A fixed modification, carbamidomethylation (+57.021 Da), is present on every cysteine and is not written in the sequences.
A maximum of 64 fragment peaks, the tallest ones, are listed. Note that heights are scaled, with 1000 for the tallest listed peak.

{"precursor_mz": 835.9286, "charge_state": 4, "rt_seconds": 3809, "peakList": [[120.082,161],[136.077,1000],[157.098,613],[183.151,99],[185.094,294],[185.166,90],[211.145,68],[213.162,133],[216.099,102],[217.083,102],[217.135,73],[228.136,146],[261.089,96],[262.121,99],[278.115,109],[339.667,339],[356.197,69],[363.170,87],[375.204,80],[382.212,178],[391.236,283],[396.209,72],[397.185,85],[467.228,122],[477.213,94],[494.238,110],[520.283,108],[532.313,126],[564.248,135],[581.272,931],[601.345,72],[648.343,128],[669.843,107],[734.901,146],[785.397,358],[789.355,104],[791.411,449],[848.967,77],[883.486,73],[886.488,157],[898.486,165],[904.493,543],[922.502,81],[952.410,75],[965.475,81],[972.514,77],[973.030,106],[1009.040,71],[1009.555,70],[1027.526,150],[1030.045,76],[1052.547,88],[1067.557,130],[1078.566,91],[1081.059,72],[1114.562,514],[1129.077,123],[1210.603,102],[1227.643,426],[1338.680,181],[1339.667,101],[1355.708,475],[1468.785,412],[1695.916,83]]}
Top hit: SPPGQNPLLYNTDTFNIIQLSEIHQEPFK
Confidence in the match: near certain, 98%
Modifications: none
Elemental formula: C152H230N38O47
Calculated monoisotopic mass: 3339.6776 Da
Share of listed intensity explained: 80%
Species: Trichoplusia ni
Matched peaks:
120.082 → immonium F
136.077 → immonium Y
157.098 → a2
183.151 → PL-CO internal
185.094 → b2
211.145 → PL internal
216.099 → NT internal
217.083 → TD internal
228.136 → NI internal
262.121 → FN internal
278.115 → YN internal
363.170 → TFN internal
375.204 → FNI internal
391.236 → y3
397.185 → PGQN internal
467.228 → b5
494.238 → PPGQN internal
520.283 → y4
564.248 → b6-NH3
581.272 → b6
648.343 → y5
669.843 → y11-NH3++
734.901 → y12++
785.397 → y6
791.411 → b8
886.488 → b9-H2O
898.486 → y7
904.493 → b9
972.514 → y16++
1027.526 → y8
1030.045 → y17++
1067.557 → b10
1114.562 → y9
1129.077 → y19-NH3++
1210.603 → y10-NH3
1227.643 → y10
1338.680 → y11-NH3
1355.708 → y11
1468.785 → y12
1695.916 → y14

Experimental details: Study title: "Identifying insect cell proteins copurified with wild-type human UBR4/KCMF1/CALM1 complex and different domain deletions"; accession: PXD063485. The sample was taken from Trichoplusia ni. Recorded for this sample: strain: High Five cells; material: purified recombinant human UBR4/KCMF1/CALM1 complex with copurified insect proteins; extract: HisTrap affinity and size-exclusion purification. The sample was digested using trypsin. The measurements used Orbitrap Exploris 480 as the mass spectrometer and HCD for fragmentation.